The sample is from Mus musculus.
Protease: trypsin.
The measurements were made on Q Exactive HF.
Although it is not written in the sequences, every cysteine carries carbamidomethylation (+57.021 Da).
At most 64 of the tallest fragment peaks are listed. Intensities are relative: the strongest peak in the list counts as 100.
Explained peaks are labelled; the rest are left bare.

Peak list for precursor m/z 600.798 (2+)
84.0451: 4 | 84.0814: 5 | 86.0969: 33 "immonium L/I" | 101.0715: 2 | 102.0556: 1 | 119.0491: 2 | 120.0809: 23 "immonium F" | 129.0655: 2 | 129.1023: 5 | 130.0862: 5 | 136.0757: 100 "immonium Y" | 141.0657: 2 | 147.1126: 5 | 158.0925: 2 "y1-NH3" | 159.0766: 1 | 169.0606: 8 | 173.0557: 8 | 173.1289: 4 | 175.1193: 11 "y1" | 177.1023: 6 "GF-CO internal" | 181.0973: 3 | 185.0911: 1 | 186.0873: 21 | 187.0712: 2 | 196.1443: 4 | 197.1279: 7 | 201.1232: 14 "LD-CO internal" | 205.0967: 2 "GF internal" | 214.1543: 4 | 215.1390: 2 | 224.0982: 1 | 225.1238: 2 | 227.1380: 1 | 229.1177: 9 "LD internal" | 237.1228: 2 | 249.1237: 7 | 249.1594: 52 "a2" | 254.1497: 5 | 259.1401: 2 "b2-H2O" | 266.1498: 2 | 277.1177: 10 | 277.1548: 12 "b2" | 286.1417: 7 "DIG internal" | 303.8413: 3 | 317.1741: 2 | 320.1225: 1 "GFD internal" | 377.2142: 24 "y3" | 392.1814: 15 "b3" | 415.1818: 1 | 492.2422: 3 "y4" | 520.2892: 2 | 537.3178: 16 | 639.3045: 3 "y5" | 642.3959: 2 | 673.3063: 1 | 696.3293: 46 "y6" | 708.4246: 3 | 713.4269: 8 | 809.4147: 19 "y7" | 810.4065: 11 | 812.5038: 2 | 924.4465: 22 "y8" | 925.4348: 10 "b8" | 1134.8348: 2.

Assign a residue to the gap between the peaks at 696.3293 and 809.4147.
Observed difference: 113.0854. Matching residue: leucine or isoleucine (L/I). Residue mass: 113.0841.

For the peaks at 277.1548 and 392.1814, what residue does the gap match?
Here the gap is 115.0266, a match for aspartate (D) with its residue mass of 115.0269.

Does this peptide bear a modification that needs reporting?
Modifications to report: none.

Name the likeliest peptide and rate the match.
YLDIGFDTTR, confident, 99%

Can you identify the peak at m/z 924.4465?
Peak at m/z 924.4465, assigned y8: the last 8 residues (DIGFDTTR), charge 1+.

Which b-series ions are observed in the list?
b2, b3 and b8.

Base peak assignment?
m/z 136.0757 = immonium Y; the immonium ion of tyrosine.

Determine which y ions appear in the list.
y1, y3, y4, y5, y6, y7 and y8.